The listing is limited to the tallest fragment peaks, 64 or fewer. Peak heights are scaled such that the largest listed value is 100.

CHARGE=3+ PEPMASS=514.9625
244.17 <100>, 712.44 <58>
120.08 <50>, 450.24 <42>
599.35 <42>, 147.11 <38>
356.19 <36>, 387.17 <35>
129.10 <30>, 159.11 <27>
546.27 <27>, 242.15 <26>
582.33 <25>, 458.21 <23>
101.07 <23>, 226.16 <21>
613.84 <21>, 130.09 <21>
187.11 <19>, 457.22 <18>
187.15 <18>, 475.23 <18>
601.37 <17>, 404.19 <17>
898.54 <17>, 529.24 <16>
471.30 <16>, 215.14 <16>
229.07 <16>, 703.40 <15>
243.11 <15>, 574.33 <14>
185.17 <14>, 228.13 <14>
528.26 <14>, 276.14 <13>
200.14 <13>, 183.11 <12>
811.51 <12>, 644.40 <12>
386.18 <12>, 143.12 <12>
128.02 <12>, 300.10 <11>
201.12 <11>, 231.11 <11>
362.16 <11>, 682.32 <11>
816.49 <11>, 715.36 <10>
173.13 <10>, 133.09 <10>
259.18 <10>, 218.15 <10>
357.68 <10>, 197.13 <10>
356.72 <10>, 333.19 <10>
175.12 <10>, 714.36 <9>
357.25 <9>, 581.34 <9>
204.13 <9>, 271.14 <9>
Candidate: QFQAAVSVIQNLPK (almost certain)
Monoisotopic mass: 1541.8566 Da
Precursor error: +5.9 ppm
Intensity explained: 68%
From protein: Acyl-CoA-binding domain-containing protein 4 (ACBD4, Q8NC06)
Protein positions: 15-28
Protein's organism: Homo sapiens
Stretches of unproven order: Q1-F2
Fragment ions: 147.11 y1; 244.17 y2; 357.25 y3; 471.30 y4; 599.35 y5; 712.44 y6; 356.72 y6++; 811.51 y7; 898.54 y8; 276.14 b2; 404.19 b3; 475.23 b4; 546.27 b5; 129.10 y1-H2O; 130.09 y1-NH3; 226.16 y2-H2O; 582.33 y5-NH3; 386.18 b3-H2O; 387.17 b3-NH3; 457.22 b4-H2O; 458.21 b4-NH3; 528.26 b5-H2O; 529.24 b5-NH3; 714.36 b7-H2O; 101.07 a1; 159.11 VS-CO internal; 187.11 VS internal; 200.14 NL-CO internal; 228.13 NL internal; 242.15 IQ internal; 243.11 QN internal; 271.14 QAA internal; 356.19 IQN internal; 120.08 immonium F

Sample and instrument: This sample is of Homo sapiens origin. Sample details: method: Q Exactive, LC-MS/MS. The proteins underwent trypsin digestion. Fragmentation | HCD.